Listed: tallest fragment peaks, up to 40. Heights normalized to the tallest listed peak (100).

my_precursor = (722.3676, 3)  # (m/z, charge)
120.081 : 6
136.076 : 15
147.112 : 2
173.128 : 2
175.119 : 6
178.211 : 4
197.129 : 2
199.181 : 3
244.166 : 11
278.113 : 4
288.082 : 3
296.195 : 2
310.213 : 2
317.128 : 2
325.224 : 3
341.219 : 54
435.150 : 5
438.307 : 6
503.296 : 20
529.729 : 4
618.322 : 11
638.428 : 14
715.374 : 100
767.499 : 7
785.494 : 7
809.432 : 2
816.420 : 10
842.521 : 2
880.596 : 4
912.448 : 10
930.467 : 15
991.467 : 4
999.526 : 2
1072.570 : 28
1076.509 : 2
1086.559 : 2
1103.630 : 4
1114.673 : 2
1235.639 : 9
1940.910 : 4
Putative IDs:
#1 KPVLTVFGS(+27.99)DYNTPDGTGIR: highly likely
Chemical formula: C96H149N25O32 | Intensity explained: 71% | Backbone bonds with an ion: 12 of 19 | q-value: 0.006
Fragment annotation:
120.081 : 6 (immonium F)
136.076 : 15 (immonium Y)
147.112 : 2 (?)
173.128 : 2 (?)
175.119 : 6 (y1)
178.211 : 4 (?)
197.129 : 2 (internal PV)
199.181 : 3 (?)
244.166 : 11 (?)
278.113 : 4 (internal YN)
288.082 : 3 (internal GS(+27.99)D)
296.195 : 2 (?)
310.213 : 2 (internal PVL)
317.128 : 2 (?)
325.224 : 3 (b3)
341.219 : 54 (?)
435.150 : 5 (internal FGS(+27.99)D)
438.307 : 6 (b4)
503.296 : 20 (y5)
529.729 : 4 (?)
618.322 : 11 (y6)
638.428 : 14 (b6)
715.374 : 100 (y7)
767.499 : 7 (?)
785.494 : 7 (b7)
809.432 : 2 (?)
816.420 : 10 (y8)
842.521 : 2 (b8)
880.596 : 4 (?)
912.448 : 10 (y9-H2O)
930.467 : 15 (y9)
991.467 : 4 (?)
999.526 : 2 (?)
1072.570 : 28 (b10)
1076.509 : 2 (y10-NH3)
1086.559 : 2 (?)
1103.630 : 4 (?)
1114.673 : 2 (?)
1235.639 : 9 (b11)
1940.910 : 4 (?)

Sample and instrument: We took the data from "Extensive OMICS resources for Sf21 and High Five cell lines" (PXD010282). The study's record names Spodoptera frugiperda and Trichoplusia ni. Experimental condition: strain: High Five; material: cells; extract: tryptic peptides, high pH reversed-phase prefractionated; method: MaxQuant Andromeda peak list, HCD FTMS. enzyme=trypsin. Fragment m/z values are singly charged equivalents where a charge could be assigned, and as recorded otherwise.